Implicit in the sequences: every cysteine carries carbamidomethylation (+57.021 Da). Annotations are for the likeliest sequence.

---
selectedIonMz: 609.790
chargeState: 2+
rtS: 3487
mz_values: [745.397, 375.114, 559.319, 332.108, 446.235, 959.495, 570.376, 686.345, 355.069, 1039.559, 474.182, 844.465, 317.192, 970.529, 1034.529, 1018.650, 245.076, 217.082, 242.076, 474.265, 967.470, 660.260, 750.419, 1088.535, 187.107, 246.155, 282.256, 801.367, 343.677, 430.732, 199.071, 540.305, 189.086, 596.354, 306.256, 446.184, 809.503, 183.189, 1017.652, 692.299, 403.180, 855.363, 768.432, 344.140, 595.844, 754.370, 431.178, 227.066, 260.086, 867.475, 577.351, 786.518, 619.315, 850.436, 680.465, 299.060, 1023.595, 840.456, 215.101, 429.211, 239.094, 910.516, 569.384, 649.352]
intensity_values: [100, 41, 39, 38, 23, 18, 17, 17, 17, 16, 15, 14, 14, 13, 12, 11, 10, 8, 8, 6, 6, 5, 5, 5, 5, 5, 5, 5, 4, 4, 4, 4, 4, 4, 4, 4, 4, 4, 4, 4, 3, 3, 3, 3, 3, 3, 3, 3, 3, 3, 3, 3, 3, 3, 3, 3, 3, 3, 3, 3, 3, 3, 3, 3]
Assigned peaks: y6 = 745.397 | b3 = 375.114 | y5 = 559.319 | y4 = 446.235 | y8 = 959.495 | b4 = 474.182 | y7 = 844.465 | y3 = 317.192 | int ED = 245.076 | int ED-CO = 217.082 | b2-H2O = 242.076 | b5 = 660.260 | y9 = 1088.535 | int DV-CO = 187.107 | y2 = 246.155 | a4 = 446.184 | int ED-H2O = 227.066 | b2 = 260.086 | int DV = 215.101 | y4-NH3 = 429.211
Candidate peptides: {"[Carbamyl]-SEDVWLEAAR": 0.99}
Elemental formula: C52H79N15O19
Monoisotopic mass: 1217.5677 Da
Matched intensity: 55%
Bonds covered: 8 of 9
Taxon: Homo sapiens
Observed mass: 1217.565 Da

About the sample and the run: The origin of the sample is Homo sapiens. Sample conditions: strain: BT-474; material: cultured breast cancer cells; extract: full proteome, hydrophilic strong anion exchange fractionation; fraction: 19. Peptides were produced with trypsin as the protease. Fragmentation type: HCD.